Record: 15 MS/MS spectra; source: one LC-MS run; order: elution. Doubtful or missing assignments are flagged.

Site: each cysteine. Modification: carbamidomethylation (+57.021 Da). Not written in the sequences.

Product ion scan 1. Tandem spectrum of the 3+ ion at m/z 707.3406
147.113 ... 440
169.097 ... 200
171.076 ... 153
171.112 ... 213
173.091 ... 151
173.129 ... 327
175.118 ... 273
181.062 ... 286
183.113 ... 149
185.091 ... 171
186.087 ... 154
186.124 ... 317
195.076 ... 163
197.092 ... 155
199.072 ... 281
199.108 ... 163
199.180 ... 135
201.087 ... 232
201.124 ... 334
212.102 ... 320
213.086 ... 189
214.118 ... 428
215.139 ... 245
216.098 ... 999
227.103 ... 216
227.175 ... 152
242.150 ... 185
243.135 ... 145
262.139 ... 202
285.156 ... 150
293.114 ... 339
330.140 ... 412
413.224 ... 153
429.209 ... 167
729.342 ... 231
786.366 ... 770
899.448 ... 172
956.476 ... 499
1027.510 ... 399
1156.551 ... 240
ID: SQNVYELQEAGIGGVCHTR isolated at M+2
How sure: 98%
Elemental formula: C88H140N28O31S
Calculated mass: 2116.9960 Da
Matched intensity: 64%
Identified fragments:
175.118 → y1
413.224 → y3
729.342 → y6
786.366 → y7
899.448 → y8
956.476 → y9
1027.510 → y10
1156.551 → y11
216.098 → b2
330.140 → b3
429.209 → b4
199.072 → b2-NH3
171.112 → GI internal
173.091 → EA-CO internal
186.124 → NV-CO internal
201.087 → EA internal
214.118 → NV internal
215.139 → EL-CO internal
242.150 → LQ internal
243.135 → EL internal
285.156 → GIGG internal
293.114 → YE internal

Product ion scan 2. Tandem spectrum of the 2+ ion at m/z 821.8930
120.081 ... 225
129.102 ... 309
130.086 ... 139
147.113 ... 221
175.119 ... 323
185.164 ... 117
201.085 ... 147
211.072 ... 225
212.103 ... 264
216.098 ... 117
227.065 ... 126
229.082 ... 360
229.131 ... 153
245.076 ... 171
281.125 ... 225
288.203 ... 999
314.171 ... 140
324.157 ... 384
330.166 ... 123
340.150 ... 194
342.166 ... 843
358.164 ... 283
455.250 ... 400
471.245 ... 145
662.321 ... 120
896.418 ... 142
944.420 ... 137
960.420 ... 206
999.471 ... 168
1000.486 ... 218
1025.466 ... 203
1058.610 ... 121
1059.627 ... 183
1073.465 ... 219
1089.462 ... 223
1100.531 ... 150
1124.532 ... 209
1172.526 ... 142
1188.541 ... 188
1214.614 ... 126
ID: (+26)-DSLLVEGEHSM(ox)DLR
How sure: 85%
Calculated mass: 1641.7668 Da
Matched intensity: 53%
Identified fragments:
175.119 → y1
288.203 → y2
960.420 → y8
1089.462 → y9
1188.541 → y10
229.082 → b2
342.166 → b3
455.250 → b4
896.418 → y8-CH4SO
1025.466 → y9-CH4SO
1124.532 → y10-CH4SO
211.072 → b2-H2O
324.157 → b3-H2O
201.085 → a2
314.171 → a3

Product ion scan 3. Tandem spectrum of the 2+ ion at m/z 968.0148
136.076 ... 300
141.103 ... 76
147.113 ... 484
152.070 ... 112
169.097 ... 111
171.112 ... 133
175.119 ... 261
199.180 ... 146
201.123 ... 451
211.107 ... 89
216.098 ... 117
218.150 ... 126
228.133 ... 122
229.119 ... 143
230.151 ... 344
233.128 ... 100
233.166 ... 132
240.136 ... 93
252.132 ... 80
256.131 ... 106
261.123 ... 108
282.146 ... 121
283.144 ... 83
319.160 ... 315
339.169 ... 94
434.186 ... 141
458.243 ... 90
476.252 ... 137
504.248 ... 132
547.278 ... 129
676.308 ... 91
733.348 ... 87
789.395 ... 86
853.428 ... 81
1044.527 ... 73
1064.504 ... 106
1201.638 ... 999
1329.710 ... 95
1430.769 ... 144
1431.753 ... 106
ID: Q(deam)VAGFTKPTTIIELDGDK isolated at M+1
How sure: 65%
Lower-ranked matches: QVAGFTKPTTIIELDGDK isolated at M+2 25%
Either deamidation, or the instrument picked a heavier isotope.
Identified fragments (top candidate):
147.113 → y1
319.160 → y3
434.186 → y4
547.278 → y5
676.308 → y6
789.395 → y7
1201.638 → y11
1329.710 → y12
1430.769 → y13
229.119 → b2
504.248 → b5
211.107 → b2-H2O
282.146 → b3-H2O
339.169 → b4-H2O
201.123 → a2
476.252 → a5
171.112 → VA internal
228.133 → VAG internal
230.151 → TK internal

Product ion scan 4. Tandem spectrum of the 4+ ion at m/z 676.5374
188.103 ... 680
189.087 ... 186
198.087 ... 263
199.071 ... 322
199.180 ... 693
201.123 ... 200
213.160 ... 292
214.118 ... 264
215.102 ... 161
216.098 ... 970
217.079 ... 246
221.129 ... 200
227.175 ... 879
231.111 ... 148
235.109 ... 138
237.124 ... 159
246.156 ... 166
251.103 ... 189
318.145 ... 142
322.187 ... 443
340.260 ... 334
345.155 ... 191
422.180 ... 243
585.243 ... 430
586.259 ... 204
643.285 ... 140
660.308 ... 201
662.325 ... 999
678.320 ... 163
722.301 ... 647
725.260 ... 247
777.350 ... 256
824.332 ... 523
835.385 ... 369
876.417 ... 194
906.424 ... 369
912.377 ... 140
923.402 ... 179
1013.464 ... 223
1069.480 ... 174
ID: GNDDHWVVDTDYDTYALHYSCR isolated at M+1
How sure: 90%
Elemental formula: C117H160N32O41S
Calculated mass: 2701.1139 Da
Matched intensity: 29%
Identified fragments:
422.180 → y3
585.243 → y4
722.301 → y5
835.385 → y6
906.424 → y7
1069.480 → y8
643.285 → y10++
725.260 → b6
824.332 → b7
923.402 → b8
322.187 → ALH internal

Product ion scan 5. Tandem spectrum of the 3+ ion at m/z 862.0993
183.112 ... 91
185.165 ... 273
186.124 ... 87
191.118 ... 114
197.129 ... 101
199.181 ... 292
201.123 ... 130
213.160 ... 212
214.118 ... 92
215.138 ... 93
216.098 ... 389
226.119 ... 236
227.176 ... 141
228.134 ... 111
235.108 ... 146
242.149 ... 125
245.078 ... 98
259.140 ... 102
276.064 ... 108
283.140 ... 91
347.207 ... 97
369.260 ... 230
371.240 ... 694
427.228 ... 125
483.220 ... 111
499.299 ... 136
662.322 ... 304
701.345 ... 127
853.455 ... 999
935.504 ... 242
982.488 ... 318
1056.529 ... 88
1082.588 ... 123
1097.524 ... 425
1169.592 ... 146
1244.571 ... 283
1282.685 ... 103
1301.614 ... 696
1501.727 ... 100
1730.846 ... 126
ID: VLRPPGGGSNFSLGFDEPQEQPVR isolated at M+1
How sure: 99%
Elemental formula: C114H175N33O36
Calculated mass: 2582.2877 Da
Matched intensity: 73%
Identified fragments:
371.240 → y3
186.124 → y3++
499.299 → y4
853.455 → y7
427.228 → y7++
982.488 → y8
1097.524 → y9
1244.571 → y10
1301.614 → y11
1501.727 → y13
213.160 → b2
369.260 → b3
935.504 → b10
1082.588 → b11
1169.592 → b12
1282.685 → b13
1730.846 → b17
185.165 → a2
183.112 → SL-H2O internal
197.129 → PV internal
201.123 → SL internal
226.119 → PQ internal
235.108 → FS internal
245.078 → DE internal
483.220 → PQEQ internal

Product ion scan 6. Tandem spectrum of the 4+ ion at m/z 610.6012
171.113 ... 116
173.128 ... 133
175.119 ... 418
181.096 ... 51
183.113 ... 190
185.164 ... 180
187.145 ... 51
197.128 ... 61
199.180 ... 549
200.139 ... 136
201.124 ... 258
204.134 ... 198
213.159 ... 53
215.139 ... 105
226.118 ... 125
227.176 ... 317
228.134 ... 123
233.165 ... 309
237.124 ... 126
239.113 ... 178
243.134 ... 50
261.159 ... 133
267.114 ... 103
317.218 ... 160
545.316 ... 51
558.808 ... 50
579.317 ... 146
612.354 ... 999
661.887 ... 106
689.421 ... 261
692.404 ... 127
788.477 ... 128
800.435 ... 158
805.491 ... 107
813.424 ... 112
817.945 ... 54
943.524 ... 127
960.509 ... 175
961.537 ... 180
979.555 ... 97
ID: LLTHNLLSSHVPGLRPGGGFPLR isolated at M+1
How sure: 90%
Elemental formula: C111H180N34O28
Calculated mass: 2437.3706 Da
Matched intensity: 68%
Identified fragments:
175.119 → y1
800.435 → y8
612.354 → y12++
661.887 → y13++
227.176 → b2
579.317 → b5
692.404 → b6
805.491 → b7
979.555 → b9
558.808 → b10++
788.477 → b7-NH3
961.537 → b9-H2O
199.180 → a2
171.113 → GL internal
173.128 → LS-CO internal
183.113 → LS-H2O internal
187.145 → LT-CO internal
197.128 → VP internal
200.139 → NL-CO internal
201.124 → LS internal
215.139 → LT internal
228.134 → NL internal
239.113 → TH internal

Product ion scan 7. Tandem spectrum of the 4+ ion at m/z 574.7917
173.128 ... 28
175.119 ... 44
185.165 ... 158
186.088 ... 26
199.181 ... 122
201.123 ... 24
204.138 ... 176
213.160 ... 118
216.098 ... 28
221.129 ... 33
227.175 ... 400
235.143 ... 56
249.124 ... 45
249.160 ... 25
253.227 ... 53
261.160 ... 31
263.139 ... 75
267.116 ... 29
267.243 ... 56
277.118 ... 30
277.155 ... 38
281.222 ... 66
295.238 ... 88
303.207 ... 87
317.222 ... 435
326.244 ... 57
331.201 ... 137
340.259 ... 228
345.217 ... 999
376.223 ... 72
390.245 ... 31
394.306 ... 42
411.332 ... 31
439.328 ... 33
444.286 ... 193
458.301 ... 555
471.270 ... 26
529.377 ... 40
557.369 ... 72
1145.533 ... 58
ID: unidentified

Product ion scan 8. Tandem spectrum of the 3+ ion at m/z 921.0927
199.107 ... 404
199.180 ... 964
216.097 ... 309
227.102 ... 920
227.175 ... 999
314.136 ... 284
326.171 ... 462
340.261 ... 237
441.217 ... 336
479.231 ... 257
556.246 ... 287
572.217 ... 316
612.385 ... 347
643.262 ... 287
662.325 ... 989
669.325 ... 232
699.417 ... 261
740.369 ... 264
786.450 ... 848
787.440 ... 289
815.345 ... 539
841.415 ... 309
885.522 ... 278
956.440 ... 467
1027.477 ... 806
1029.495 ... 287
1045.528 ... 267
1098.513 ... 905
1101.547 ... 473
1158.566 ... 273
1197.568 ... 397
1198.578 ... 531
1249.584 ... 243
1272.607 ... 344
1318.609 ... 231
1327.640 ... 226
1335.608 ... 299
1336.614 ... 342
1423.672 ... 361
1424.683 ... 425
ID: HVYDNWPM(ox)DWEEEQVSSPNILR isolated at M+1
How sure: 50%
Lower-ranked matches: HVYDNWPMDW(ox)EEEQVSSPNILR isolated at M+1 5%
The fragments leave the site open.
Identified fragments (top candidate):
612.385 → y5
699.417 → y6
786.450 → y7
885.522 → y8
815.345 → b6

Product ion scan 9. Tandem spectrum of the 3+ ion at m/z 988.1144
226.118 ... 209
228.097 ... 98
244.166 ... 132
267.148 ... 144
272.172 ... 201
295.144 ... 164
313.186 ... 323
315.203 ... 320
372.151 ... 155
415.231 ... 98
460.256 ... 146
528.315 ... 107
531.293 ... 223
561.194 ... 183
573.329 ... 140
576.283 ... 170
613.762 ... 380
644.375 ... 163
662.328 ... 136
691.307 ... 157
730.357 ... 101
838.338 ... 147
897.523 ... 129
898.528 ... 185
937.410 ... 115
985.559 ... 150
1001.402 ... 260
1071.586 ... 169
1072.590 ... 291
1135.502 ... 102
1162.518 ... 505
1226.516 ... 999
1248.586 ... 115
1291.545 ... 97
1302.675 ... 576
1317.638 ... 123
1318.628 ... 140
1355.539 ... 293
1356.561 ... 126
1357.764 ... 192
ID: ALQFALNCCGLSGTIEPQYM(ox)DTCPAK isolated at M+1
How sure: 99%
Elemental formula: C125H197N33O42S4
Calculated mass: 2960.3177 Da
Matched intensity: 51%
Identified fragments:
315.203 → y3
576.283 → y5
691.307 → y6
838.338 → y7
1001.402 → y8
1226.516 → y10
613.762 → y10++
313.186 → b3
460.256 → b4
531.293 → b5
644.375 → b6
1135.502 → b10
1248.586 → b11
937.410 → y8-CH4SO
1162.518 → y10-CH4SO
226.118 → PQ internal

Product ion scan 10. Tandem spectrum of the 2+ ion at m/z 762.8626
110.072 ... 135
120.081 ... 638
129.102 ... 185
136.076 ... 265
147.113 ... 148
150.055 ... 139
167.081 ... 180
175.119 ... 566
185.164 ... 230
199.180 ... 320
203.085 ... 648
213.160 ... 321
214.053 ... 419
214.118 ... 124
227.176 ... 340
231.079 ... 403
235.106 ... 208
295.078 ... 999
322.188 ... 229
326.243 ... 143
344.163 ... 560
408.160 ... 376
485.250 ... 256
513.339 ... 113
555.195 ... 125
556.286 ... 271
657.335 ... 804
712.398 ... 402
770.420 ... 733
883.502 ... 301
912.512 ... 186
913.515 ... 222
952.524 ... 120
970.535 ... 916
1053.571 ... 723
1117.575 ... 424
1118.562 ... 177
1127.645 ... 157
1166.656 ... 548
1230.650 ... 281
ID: M(diox)MLM(ox)SLITAYFR
How sure: 55%
Lower-ranked matches: MM(diox)LM(ox)SLITAYFR 35%
The fragments leave the site open.
Identified fragments (top candidate):
175.119 → y1
322.188 → y2
485.250 → y3
556.286 → y4
657.335 → y5
770.420 → y6
883.502 → y7
970.535 → y8
1117.575 → y9
1230.650 → y10
295.078 → b2
408.160 → b3
555.195 → b4
952.524 → y8-H2O
1053.571 → y9-CH4SO
1166.656 → y10-CH4SO
199.180 → LI-CO internal
227.176 → LI internal
235.106 → AY internal
120.081 → imm F
136.076 → imm Y

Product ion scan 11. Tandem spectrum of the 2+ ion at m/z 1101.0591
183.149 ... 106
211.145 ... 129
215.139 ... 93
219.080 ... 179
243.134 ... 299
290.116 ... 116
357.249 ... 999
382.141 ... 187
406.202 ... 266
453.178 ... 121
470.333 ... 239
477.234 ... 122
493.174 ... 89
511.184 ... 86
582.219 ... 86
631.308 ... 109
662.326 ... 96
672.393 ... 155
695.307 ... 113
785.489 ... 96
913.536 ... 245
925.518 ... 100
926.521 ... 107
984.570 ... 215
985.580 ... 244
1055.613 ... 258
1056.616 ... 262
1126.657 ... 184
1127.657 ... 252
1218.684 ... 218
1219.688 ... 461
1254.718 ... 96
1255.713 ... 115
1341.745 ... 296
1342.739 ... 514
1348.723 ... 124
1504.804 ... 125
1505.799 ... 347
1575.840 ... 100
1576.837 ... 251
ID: IEYAM(ox)AYSQAAAGALSDIPLK isolated at M+2
How sure: 99%
Elemental formula: C98H155N23O32S
Calculated mass: 2198.0929 Da
Matched intensity: 83%
Identified fragments:
357.249 → y3
470.333 → y4
672.393 → y6
913.536 → y9
984.570 → y10
1055.613 → y11
1126.657 → y12
1254.718 → y13
1341.745 → y14
1504.804 → y15
1575.840 → y16
243.134 → b2
406.202 → b3
477.234 → b4
695.307 → b6
631.308 → b6-CH4SO
215.139 → a2
183.149 → IP-CO internal
211.145 → IP internal
219.080 → AM(ox) internal
290.116 → AM(ox)A internal
382.141 → YAM(ox) internal
453.178 → YAM(ox)A internal
511.184 → EYAM(ox) internal
985.580 → y10 isotope
1056.616 → y11 isotope
1127.657 → y12 isotope
1255.713 → y13 isotope
1342.739 → y14 isotope
1505.799 → y15 isotope
1576.837 → y16 isotope

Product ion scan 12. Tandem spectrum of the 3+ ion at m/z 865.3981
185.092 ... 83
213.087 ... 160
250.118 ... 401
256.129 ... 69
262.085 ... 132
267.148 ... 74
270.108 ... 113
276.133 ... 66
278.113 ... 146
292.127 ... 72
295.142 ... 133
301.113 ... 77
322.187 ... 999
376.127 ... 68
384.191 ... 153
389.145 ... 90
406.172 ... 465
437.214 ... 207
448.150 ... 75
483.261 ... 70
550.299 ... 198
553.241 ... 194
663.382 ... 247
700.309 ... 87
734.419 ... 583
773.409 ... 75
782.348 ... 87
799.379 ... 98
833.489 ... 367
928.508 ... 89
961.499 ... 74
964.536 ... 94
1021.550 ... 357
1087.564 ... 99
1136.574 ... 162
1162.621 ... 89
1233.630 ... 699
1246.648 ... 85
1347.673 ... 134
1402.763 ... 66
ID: NYQFFVGENM(ox)NPDGMVALLDFR isolated at M+1
How sure: 80%
Lower-ranked matches: NYQFFVGEN(deam)M(ox)NPDGMVALLDFR 15%
Either deamidation, or the instrument picked a heavier isotope.
Identified fragments (top candidate):
322.187 → y2
437.214 → y3
550.299 → y4
663.382 → y5
734.419 → y6
833.489 → y7
964.536 → y8
1021.550 → y9
1136.574 → y10
1233.630 → y11
1347.673 → y12
278.113 → b2
406.172 → b3
553.241 → b4
700.309 → b5
799.379 → b6
389.145 → b3-NH3
782.348 → b6-NH3
250.118 → a2
185.092 → PD-CO internal
213.087 → PD internal
262.085 → NM(ox) internal
267.148 → FF-CO internal
270.108 → PDG internal
276.133 → QF internal
292.127 → YQ internal
295.142 → FF internal
301.113 → GEN internal
376.127 → NM(ox)N internal
448.150 → GENM(ox) internal

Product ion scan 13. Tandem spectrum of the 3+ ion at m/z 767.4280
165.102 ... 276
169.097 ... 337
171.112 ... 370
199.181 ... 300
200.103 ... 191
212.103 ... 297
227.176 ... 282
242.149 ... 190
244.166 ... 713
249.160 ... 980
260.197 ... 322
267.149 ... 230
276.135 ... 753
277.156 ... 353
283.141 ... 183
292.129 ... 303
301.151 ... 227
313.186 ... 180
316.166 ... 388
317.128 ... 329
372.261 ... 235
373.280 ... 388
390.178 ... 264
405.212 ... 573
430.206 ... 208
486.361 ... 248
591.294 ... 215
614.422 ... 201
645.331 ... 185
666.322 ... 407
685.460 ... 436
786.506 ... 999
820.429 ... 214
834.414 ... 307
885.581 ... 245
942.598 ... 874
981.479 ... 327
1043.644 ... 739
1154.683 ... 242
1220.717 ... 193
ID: LYQFNPAFFQTGVTAQILLK isolated at M+1
How sure: 99%
Elemental formula: C111H167N25O28
Calculated mass: 2298.2412 Da
Matched intensity: 81%
Identified fragments:
260.197 → y2
373.280 → y3
486.361 → y4
614.422 → y5
685.460 → y6
786.506 → y7
885.581 → y8
942.598 → y9
1043.644 → y10
277.156 → b2
405.212 → b3
666.322 → b5
834.414 → b7
981.479 → b8
1154.683 → y11-NH3
249.160 → a2
169.097 → PA internal
199.181 → IL-CO internal
200.103 → AQ internal
212.103 → NP internal
227.176 → IL internal
242.149 → QI internal
276.135 → QF internal
283.141 → NPA internal
292.129 → YQ internal
301.151 → TAQ internal
313.186 → AQI internal
316.166 → PAF internal
390.178 → QFN internal
430.206 → FNPA internal
591.294 → PAFFQ internal

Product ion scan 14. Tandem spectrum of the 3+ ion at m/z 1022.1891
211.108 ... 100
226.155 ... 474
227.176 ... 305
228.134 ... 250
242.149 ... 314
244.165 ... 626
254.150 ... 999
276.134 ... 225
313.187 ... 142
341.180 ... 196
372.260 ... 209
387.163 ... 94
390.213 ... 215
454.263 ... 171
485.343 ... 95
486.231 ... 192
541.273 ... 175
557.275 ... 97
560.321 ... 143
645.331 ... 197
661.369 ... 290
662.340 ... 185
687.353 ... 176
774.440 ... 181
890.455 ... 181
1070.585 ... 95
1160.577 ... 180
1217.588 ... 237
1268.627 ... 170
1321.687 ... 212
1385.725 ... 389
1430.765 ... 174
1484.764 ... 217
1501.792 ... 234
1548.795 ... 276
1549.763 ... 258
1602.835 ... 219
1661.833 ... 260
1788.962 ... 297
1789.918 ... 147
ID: VAAQGFAVGALTCGVLYSM(ox)FQEYVLKPK isolated at M+1
How sure: 75%
Lower-ranked matches: VAAQ(deam)GFAVGALTCGVLYSM(ox)FQEYVLKPK 15%
Either deamidation, or the instrument picked a heavier isotope.
Identified fragments (top candidate):
244.165 → y2
372.260 → y3
485.343 → y4
1385.725 → y11
1548.795 → y12
1661.833 → y13
1160.577 → y20++
242.149 → b3
645.331 → b7
226.155 → y2-H2O
557.275 → b6-NH3
228.134 → AVG internal
276.134 → GFA internal

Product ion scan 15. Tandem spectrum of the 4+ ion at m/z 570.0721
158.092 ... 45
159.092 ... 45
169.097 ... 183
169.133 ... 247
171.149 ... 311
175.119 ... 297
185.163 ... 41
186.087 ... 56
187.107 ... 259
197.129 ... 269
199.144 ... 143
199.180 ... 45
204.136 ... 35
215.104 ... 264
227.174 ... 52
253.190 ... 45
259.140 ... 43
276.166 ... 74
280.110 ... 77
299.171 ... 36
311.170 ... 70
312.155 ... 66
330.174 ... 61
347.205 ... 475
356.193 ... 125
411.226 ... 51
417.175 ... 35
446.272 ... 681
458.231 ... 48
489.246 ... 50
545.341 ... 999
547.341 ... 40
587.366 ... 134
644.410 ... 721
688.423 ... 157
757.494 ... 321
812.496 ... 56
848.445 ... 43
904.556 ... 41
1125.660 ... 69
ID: VDPVNFKLLGQCFLVVVATR isolated at M+2
How sure: 95%
Elemental formula: C105H171N27O27S
Calculated mass: 2274.2558 Da
Matched intensity: 83%
Identified fragments:
175.119 → y1
276.166 → y2
347.205 → y3
446.272 → y4
545.341 → y5
644.410 → y6
757.494 → y7
904.556 → y8
215.104 → b2
312.155 → b3
411.226 → b4
158.092 → y1-NH3
259.140 → y2-NH3
330.174 → y3-NH3
187.107 → a2
169.133 → PV-CO internal
171.149 → VV-CO internal
186.087 → GQ internal
197.129 → PV internal
199.144 → VV internal
199.180 → LL-CO internal
227.174 → LL internal
299.171 → LGQ internal
311.170 → PVN internal

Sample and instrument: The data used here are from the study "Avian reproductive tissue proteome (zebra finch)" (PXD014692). Sampled organism(s): Taeniopygia guttata. Experimental condition: run type: fraction series; extract: RIPA buffer protein extract, SDS-PAGE in-gel tryptic digest. Enzymatic digestion was performed using trypsin. The mass spectrometer used was Q Exactive, with HCD as the fragmentation method.